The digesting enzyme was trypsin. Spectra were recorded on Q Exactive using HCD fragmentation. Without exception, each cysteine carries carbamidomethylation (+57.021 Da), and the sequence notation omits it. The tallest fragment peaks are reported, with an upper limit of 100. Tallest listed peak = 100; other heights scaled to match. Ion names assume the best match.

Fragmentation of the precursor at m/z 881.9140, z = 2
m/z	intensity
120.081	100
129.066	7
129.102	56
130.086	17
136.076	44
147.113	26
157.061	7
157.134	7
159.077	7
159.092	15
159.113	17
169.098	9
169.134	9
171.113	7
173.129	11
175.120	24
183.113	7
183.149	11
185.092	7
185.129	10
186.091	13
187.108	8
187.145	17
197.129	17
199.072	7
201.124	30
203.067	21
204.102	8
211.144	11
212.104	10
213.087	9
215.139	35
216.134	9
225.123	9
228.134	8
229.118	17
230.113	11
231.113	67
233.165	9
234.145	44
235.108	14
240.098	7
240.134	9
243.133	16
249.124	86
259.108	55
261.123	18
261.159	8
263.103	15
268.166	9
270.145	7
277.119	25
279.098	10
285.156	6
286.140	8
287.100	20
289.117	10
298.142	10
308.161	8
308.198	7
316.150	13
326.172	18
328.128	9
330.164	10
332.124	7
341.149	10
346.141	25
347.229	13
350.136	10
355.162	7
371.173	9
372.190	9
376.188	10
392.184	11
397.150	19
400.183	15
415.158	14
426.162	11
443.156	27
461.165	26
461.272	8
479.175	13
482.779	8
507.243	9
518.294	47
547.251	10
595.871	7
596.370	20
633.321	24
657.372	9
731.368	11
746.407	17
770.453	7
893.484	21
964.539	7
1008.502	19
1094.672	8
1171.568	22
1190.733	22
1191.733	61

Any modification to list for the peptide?
No, none.

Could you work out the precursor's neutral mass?
With 1.00728 as the proton mass, (m/z − 1.00728) × 2 = 1761.813 Da.

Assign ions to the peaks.
147.113 is y1+, 234.145 is y2+, 347.229 is y3+, 461.272 is y4+, 518.294 is y5+, 633.321 is y6+, 746.407 is y7+, 1008.502 is y9+, 1171.568 is y10+, 277.119 is b2+, 479.175 is b4+, 129.102 is y1-H2O+, 130.086 is y1-NH3+, 216.134 is y2-H2O+, 259.108 is b2-H2O+, 346.141 is b3-H2O+, 461.165 is b4-H2O+, 249.124 is a2+, 285.156 is int GNI, 286.140 is int LDG, 287.100 is int DGN, 298.142 is int SDI-H2O, 316.150 is int SDI, 332.124 is int FSD-H2O, 350.136 is int FSD, 372.190 is int GNIS, 376.188 is int DFL, 392.184 is int DIY, 400.183 is int LDGN, 120.081 is immonium F, 136.076 is immonium Y

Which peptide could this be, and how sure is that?
EFSDIYDFLDGNISK
Match probability: 0.99